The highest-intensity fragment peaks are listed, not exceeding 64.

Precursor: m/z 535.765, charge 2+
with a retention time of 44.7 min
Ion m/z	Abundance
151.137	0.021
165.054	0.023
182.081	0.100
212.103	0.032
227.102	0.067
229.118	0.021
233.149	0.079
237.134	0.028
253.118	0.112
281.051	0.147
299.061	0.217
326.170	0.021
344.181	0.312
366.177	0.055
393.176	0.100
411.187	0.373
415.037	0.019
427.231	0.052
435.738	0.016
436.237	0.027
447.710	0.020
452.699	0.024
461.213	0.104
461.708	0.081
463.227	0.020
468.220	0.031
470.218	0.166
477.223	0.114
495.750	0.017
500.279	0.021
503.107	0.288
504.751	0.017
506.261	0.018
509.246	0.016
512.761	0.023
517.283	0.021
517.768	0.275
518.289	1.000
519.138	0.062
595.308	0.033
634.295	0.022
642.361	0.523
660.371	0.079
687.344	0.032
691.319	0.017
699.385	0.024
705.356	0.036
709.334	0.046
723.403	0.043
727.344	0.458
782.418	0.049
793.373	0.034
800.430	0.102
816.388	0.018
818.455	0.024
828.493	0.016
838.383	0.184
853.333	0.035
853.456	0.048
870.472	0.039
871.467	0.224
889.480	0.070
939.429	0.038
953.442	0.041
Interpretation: VHEPGNGFTL (near certain)
Molecular formula: C48H71N13O15
Theoretical neutral mass: 1069.5193 Da
Share of listed intensity explained: 16%
Backbone bonds with an ion: 7 of 9
Protein's organism: Homo sapiens
Neutral mass: 1069.515 Da
Order taken from the database: V1-H2, G5-N6
What each peak is: 233.149 = y2 | 237.134 = b2 | 366.177 = b3 | 461.213 = b9-H2O 2+ | 461.708 = b9-NH3 2+ | 463.227 = b4 | 470.218 = b9 2+ | 477.223 = y9-H2O 2+ | 634.295 = b6 | 687.344 = y7-H2O | 691.319 = b7 | 705.356 = y7 | 816.388 = y8-H2O | 838.383 = b8 | 939.429 = b9 | 953.442 = y9-H2O

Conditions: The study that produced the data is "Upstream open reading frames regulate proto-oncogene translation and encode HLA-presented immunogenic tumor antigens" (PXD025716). Sample: Homo sapiens. Immunopeptidome study searching for HLA class I ligands derived from upstream open reading frames (uORFs) in malignant and benign tissues to find tumor-associated antigens. This deposit holds only benign CD34-enriched hematopoietic progenitor cells from five donors, each measured in 3 to 5 technical replicate injections. Data were acquired on peptides that had not been treated with a protease. The data were collected using CID fragmentation.